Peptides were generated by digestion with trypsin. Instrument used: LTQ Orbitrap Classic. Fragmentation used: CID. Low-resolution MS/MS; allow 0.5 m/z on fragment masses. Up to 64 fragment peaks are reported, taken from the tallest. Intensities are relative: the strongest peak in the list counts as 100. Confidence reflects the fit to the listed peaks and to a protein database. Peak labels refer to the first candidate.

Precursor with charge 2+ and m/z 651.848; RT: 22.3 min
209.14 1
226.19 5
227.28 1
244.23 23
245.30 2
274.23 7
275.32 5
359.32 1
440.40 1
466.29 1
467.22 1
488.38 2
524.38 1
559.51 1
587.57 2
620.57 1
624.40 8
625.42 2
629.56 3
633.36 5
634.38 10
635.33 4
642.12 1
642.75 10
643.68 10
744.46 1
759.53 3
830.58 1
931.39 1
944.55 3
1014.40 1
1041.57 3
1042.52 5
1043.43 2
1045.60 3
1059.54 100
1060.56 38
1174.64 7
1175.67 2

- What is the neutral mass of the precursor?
  The expression (m/z − 1.00728) × 2 evaluates to 1301.681 Da.

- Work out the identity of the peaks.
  {"y2 +PK": 244.23, "y7": 759.53, "y10 +NTA": 1045.60, "y11 +E": 1174.64, "b7": 744.46, "b9 +SI": 944.55, "b10 +D": 1059.54, "y2-H2O": 226.19, "b10-H2O": 1041.57, "b10-NH3": 1042.52, "prec-H2O^2+": 642.75, "prec-NH3^2+": 643.68, "b10-NH3 M+1": 1043.43, "b10 M+1": 1060.56, "y11 M+1": 1175.67}

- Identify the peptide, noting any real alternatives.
  KENTAVTSIDPK
Probability: 99%

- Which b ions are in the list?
  b7, b9 and b10.

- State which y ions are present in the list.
  y2, y7, y10 and y11.

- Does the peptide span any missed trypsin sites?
  Missed cleavages: 1; C-terminal to K1.